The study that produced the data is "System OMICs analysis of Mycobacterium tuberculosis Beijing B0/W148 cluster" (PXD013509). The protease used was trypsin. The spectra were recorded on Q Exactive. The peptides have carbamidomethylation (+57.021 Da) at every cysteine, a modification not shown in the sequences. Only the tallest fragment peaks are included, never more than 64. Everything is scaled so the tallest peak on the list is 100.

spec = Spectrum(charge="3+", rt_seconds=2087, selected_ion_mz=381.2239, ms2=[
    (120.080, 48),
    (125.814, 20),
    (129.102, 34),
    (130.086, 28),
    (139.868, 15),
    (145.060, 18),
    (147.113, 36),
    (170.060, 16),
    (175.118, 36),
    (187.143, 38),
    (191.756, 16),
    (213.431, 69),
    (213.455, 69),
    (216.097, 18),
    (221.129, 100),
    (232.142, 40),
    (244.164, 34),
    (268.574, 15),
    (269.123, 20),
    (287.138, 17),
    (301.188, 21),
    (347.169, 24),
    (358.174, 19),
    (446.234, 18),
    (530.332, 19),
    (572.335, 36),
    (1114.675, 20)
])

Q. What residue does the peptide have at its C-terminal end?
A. K (lysine).

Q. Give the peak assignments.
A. {"y1 +K": 147.113, "y2 +P": 244.164, "y3 +G": 301.188, "y6 +SAL": 572.335, "b4": 287.138, "b5 +A": 358.174, "y1-H2O": 129.102, "y1-NH3": 130.086, "b4-H2O": 269.123, "internal ASG": 216.097}

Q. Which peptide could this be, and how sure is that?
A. AASGAVLSALGPK
Assignment confidence: very high